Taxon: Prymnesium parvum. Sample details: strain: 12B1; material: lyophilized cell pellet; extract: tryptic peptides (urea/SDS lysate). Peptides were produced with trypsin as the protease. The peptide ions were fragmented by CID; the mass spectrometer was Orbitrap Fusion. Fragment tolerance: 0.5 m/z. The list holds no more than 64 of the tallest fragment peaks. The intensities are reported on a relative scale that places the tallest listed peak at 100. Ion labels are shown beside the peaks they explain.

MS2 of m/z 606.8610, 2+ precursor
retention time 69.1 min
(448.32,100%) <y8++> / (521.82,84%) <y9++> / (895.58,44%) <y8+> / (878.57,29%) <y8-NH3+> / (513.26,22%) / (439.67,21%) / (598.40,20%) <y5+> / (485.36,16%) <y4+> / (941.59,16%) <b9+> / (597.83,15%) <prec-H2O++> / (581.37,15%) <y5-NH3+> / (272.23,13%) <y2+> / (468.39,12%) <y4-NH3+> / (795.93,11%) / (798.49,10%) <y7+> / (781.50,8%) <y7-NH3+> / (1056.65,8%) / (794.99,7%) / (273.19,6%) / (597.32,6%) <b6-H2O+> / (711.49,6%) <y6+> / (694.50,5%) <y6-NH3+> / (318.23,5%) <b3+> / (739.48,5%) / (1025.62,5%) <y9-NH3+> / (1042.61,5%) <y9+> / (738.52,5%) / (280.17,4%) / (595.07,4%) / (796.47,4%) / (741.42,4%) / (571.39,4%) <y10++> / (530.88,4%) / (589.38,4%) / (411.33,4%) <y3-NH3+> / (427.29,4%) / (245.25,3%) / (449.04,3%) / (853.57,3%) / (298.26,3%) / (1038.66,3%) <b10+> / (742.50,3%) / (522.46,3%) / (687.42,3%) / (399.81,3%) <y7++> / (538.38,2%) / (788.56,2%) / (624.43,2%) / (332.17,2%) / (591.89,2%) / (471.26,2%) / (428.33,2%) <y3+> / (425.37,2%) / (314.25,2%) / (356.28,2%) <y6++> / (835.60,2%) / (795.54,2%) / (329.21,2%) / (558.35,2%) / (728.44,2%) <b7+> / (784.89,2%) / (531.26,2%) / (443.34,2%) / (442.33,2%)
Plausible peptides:
- AVFPSIIGRPR - confident, 99%
PTMs: none; Molecular formula: C56H93N17O13; Error: -5.3 ppm; Explained intensity: 72%; Bond coverage: 10 of 10; Measured neutral mass: 1211.707 Da; Order not shown by the fragments: none